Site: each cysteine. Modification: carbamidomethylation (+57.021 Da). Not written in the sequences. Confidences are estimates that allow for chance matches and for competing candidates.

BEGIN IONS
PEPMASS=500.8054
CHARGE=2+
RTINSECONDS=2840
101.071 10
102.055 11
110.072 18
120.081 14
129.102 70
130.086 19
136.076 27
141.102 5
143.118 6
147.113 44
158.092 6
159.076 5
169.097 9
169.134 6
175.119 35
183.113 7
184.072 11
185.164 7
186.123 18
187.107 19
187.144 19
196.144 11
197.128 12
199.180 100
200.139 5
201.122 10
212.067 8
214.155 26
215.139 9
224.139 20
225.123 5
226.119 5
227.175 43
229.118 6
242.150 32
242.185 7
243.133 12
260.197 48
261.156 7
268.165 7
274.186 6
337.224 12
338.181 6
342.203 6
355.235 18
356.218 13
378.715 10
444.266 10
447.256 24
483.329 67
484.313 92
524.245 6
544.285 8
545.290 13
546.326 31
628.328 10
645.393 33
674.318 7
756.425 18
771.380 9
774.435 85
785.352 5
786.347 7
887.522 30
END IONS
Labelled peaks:
147.11  y1 +K
260.20  y2 +L
645.39  y5 +KEQ
774.44  y6 +T(fo)
887.52  y7 +L
444.27  y7^2
227.18  b2 +LL
356.22  b3 +T(fo)
484.31  b4 +K
129.10  y1-H2O
130.09  y1-NH3
242.19  y2-H2O
756.43  y6-H2O
378.72  y6-H2O^2
199.18  a2
214.16  int(QL-CO)
215.14  int(LT(fo)-CO)
225.12  int(LT(fo)-H2O)
242.15  int(QL)
243.13  int(LT(fo))
101.07  imm Q
102.06  imm E
Sequences that fit:
1. LLT(fo)KEQLK	favoured
2. ILLDSAQLK	outside chance
Observed mass: 999.596 Da

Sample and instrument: Organism: Mus musculus. Cleaved with trypsin.